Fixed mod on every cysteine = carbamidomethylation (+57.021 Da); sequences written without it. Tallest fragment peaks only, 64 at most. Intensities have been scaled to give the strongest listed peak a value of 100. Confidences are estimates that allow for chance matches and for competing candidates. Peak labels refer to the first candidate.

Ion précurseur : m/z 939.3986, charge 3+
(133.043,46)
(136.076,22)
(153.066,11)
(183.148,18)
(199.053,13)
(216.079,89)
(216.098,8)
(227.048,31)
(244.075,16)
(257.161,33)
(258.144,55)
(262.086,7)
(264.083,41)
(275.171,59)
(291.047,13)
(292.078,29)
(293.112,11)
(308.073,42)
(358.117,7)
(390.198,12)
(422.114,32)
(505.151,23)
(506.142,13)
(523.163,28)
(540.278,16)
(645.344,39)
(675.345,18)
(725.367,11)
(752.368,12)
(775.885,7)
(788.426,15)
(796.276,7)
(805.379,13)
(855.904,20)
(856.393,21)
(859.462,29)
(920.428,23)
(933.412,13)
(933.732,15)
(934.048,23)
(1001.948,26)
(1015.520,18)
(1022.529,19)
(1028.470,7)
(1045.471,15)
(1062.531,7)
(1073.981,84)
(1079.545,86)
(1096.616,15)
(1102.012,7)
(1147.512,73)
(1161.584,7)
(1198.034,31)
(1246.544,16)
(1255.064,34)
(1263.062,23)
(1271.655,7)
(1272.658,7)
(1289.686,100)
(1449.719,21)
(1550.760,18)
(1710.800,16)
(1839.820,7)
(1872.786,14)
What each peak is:
| m/z | ion |
|---|---|
| 133.043 | a1 |
| 136.076 | imm(Y) |
| 216.098 | int NT |
| 244.075 | b2-CH4SO |
| 257.161 | y2-H2O |
| 258.144 | y2-NH3 |
| 262.086 | int M(ox)N |
| 275.171 | y2 |
| 293.112 | int YE |
| 308.073 | b2 |
| 358.117 | b3-CH4SO |
| 390.198 | y3 |
| 422.114 | b3 |
| 505.151 | b4-H2O |
| 506.142 | b4-NH3 |
| 523.163 | b4 |
| 540.278 | y9^2+ |
| 645.344 | y11^2+ |
| 675.345 | y5 |
| 725.367 | y12^2+ |
| 775.885 | y13^2+ |
| 788.426 | y6 |
| 796.276 | b7-H2O |
| 855.904 | y14^2+ |
| 859.462 | y7 |
| 920.428 | y15^2+ |
| 933.732 | prec-NH3^3+ |
| 1001.948 | y16^2+ |
| 1022.529 | y8 |
| 1045.471 | y17^2+ |
| 1062.531 | y9-NH3 |
| 1073.981 | y18^2+ |
| 1079.545 | y9 |
| 1147.512 | y19^2+ |
| 1198.034 | y20^2+ |
| 1246.544 | y21-NH3^2+ |
| 1255.064 | y21^2+ |
| 1272.658 | y11-NH3 |
| 1289.686 | y11 |
| 1449.719 | y12 |
| 1550.760 | y13 |
| 1710.800 | y14 |
| 1839.820 | y15 |
Candidate: CM(ox)NTFGSYECTCPIGYALREDQK [confident]
Mods: oxidation on M2
Chemical formula: C117H178N32O41S4
Matched intensity: 73%
Source protein: Fibrillin-2 (FBN2, P35556)
Position in protein: 2268-2290
Protein's organism: Homo sapiens
Residues the ladder does not order: C1-M2, P13-I14, R19-E20, Q22-K23

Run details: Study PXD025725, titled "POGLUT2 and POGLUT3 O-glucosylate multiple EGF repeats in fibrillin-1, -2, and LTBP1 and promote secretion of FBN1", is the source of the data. organism=Homo sapiens. Sample details: strain: HEK293T; material: recombinant protein purified from conditioned medium; genotype: wild type; protein: FBN2 C-terminal fragment. Digest: trypsin. MS2 spectra: HCD, acquired on Q Exactive.